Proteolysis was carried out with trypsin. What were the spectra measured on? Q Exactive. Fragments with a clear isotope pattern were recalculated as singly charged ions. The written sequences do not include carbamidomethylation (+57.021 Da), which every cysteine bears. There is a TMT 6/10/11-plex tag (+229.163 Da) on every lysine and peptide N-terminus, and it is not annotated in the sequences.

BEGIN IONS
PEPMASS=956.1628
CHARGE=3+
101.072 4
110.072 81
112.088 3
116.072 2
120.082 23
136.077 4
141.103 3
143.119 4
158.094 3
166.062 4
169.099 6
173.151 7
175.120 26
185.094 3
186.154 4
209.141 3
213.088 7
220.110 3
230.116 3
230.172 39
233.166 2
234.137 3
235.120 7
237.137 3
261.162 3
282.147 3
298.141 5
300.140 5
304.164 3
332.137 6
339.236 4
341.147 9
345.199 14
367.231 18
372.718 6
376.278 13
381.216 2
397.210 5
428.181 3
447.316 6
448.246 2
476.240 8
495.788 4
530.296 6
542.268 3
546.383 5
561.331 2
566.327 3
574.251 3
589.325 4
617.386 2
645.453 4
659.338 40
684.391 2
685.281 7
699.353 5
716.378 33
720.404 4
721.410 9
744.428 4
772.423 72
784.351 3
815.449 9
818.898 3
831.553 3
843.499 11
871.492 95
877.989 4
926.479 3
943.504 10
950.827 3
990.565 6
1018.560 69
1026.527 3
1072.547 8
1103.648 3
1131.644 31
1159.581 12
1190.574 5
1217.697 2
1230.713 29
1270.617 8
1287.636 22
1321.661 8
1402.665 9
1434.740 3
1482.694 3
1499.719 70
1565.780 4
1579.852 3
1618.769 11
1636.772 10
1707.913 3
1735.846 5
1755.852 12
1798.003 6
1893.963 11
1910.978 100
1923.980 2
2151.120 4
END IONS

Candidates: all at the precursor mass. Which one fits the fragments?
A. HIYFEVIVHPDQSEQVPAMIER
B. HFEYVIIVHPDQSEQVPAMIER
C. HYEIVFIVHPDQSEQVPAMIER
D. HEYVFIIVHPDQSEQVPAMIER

Answer: C, HYEIVFIVHPDQSEQVPAMIER. Matches among the b and y ions: 24 for A, 24 for B, 28 for C and 25 for D.

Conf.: almost certain, 99%
Peak assignments: 175.120 (y1) | 304.164 (y2) | 716.378 (y6) | 815.449 (y7) | 943.504 (y8) | 1072.547 (y9) | 1159.581 (y10) | 1287.636 (y11) | 1402.665 (y12) | 1499.719 (y13) | 1636.772 (y14) | 818.898 (y14^2+) | 1735.846 (y15) | 367.231 (b1) | 530.296 (b2) | 659.338 (b3) | 772.423 (b4) | 871.492 (b5) | 1018.560 (b6) | 1131.644 (b7) | 566.327 (b7^2+) | 1230.713 (b8) | 684.391 (b9^2+) | 1579.852 (b11) | 1707.913 (b12) | 1923.980 (b14) | 1026.527 (b15^2+) | 2151.120 (b16) | 158.094 (y1-17) | 699.353 (y6-17) | 926.479 (y8-17) | 1270.617 (y11-17) | 1482.694 (y13-17) | 1618.769 (y14-18) | 339.236 (a1) | 744.428 (a4) | 843.499 (a5) | 990.565 (a6) | 1103.648 (a7) | 141.103 (PA-28 internal) | 169.099 (PA internal) | 185.094 (PD-28 internal) | 209.141 (VH-28 internal) | 213.088 (PD internal) | 233.166 (FI-28 internal) | 235.120 (HP internal) | 237.137 (VH internal) | 261.162 (FI internal) | 300.140 (PAM internal) | 341.147 (PDQ internal) | 428.181 (PDQS internal) | 542.268 (PAMIE internal) | 685.281 (PDQSEQ internal) | 101.072 (immonium Q) | 110.072 (immonium H) | 112.088 (immonium R-17) | 120.082 (immonium F) | 136.077 (immonium Y) | 230.172 (intact tag)